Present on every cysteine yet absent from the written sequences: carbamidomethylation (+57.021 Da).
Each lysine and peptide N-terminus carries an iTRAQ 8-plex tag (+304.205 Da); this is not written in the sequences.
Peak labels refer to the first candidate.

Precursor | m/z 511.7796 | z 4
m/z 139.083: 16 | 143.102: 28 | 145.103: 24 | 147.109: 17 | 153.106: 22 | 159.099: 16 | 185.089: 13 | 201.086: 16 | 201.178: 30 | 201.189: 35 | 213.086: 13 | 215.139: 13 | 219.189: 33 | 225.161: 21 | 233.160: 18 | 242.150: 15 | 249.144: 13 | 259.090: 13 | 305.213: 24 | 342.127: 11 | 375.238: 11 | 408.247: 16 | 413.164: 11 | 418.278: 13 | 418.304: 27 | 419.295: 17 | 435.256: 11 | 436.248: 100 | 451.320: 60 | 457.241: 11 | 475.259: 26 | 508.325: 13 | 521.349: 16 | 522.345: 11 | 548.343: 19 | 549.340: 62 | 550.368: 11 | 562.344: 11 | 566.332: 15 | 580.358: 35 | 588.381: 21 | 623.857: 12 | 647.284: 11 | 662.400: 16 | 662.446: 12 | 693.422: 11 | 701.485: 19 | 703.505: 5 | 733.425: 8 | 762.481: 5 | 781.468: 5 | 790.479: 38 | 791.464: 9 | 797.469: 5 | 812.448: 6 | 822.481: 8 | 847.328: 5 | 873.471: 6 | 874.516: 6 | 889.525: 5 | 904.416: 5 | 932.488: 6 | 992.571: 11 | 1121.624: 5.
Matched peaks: 451.320 [y(1) +K], 580.358 [y(2) +E], 822.481 [y(4) +EL], 436.248 [b(1) +M], 549.340 [b(2) +L], 790.479 [b(4) +IQ], 992.571 [b(6) +MA], 562.344 [y(2)-H2O], 521.349 [a(2)], 762.481 [a(4)], 305.213 [tag ion]
Ranked matches: {"MLIQMAETELEK": 0.99}
Modified residues: only the fixed ones
Formula: C75[13C]14H154N20[15N]2O27S2
Calculated mass: 2043.1206 Da
Error: -15.3 ppm
Share of listed intensity explained: 33%
Protein match: Pyrophosphate--fructose 6-phosphate 1-phosphotransferase subunit beta (PFP-BETA, A0A445DJS6)
Residues: 476-487
Protein's organism: Arachis hypogaea

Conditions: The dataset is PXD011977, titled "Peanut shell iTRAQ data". Species of origin: Arachis hypogaea. The sample: run type: fraction series; material: shell; extract: high-pH reversed-phase peptide fraction; itraq channels: mixed treatment conditions. The digesting enzyme was trypsin. Spectra from TripleTOF 5600.